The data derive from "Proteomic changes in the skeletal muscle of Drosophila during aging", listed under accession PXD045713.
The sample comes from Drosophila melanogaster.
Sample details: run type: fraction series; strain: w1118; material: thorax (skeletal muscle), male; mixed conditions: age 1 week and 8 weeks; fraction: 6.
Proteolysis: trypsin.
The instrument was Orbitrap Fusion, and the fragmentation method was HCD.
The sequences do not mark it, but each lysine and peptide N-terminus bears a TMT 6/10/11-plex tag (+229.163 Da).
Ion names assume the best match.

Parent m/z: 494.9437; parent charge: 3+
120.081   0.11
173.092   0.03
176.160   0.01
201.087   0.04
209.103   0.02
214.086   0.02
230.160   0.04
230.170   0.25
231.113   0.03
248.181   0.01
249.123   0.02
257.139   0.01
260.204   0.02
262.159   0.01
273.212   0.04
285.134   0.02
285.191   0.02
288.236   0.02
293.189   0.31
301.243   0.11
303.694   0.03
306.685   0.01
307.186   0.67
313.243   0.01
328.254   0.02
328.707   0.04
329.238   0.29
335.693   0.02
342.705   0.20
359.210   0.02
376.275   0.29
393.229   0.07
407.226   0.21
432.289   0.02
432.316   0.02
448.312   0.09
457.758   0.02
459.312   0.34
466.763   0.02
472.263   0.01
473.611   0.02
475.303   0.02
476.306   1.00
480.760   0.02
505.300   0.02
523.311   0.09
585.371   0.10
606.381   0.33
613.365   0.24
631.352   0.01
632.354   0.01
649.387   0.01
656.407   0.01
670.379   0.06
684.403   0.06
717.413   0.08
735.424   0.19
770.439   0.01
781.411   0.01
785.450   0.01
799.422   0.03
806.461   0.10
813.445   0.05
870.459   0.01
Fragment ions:
120.081 → imm(F)
173.092 → internal AE-CO
201.087 → internal AE
209.103 → internal HA
230.160 → y2-CH4SO^2
230.170 → tag ion
257.139 → internal FH-CO
262.159 → y2^2
285.134 → internal FH
301.243 → a1
303.694 → y3-CH4SO^2
307.186 → b3^2
329.238 → b1
335.693 → y3^2
342.705 → b4^2
376.275 → y1
407.226 → b5^2
448.312 → a2
459.312 → y2-CH4SO
473.611 → precursor-CH4SO^3
476.306 → b2
480.760 → b6^2
505.300 → y2-H2O
523.311 → y2
585.371 → a3
606.381 → y3-CH4SO
613.365 → b3
656.407 → a4
670.379 → y3
684.403 → b4
735.424 → y4-CH4SO
781.411 → y4-H2O
785.450 → a5
799.422 → y4
806.461 → y5-CH4SO
813.445 → b5
870.459 → y5
Call: VFHAEFM(ox)K - almost certain
Mods: oxidation on M7
Molecular formula: C64[13C]8H109N13[15N]2O16S
Matched intensity: 85%
Cleavages seen: 7 of 7
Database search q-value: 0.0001
Protein: alanine transaminase (Alat, Q9VYD9)
Position in protein: 565-572
Precursor neutral mass: 1481.809 Da